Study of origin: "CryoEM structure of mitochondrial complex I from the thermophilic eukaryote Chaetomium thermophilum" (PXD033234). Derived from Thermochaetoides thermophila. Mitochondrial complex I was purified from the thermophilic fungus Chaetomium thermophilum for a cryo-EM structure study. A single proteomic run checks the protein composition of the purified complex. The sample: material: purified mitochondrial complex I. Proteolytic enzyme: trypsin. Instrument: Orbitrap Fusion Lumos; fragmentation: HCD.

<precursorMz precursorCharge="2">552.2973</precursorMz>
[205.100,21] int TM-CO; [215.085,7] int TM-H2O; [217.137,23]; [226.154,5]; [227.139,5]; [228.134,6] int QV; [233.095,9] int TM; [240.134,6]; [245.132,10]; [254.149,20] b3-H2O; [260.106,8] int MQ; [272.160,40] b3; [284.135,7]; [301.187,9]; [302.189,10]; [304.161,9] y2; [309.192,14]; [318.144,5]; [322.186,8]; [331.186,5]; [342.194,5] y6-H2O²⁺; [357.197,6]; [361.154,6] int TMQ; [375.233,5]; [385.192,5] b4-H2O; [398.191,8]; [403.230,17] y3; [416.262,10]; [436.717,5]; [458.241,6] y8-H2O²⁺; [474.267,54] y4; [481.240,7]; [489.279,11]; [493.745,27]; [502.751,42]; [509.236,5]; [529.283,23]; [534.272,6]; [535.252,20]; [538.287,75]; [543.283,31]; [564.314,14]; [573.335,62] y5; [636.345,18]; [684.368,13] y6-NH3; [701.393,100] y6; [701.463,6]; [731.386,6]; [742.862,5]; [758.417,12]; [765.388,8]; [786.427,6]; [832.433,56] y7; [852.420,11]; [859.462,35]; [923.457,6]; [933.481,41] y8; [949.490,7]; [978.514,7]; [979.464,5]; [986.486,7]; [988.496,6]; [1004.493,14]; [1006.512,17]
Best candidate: GLTMQVAVER
Probability correct: 0.99
Modified residues: none | Error: -0.4 ppm | Bond coverage: 7 of 9 | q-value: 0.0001 | Source protein: Fatty acid synthase subunit beta (CTHT_0037750, G0S867) | Protein positions: 1867-1876 | Species: Chaetomium thermophilum | Stretches of unproven order: G1-L2, E9-R10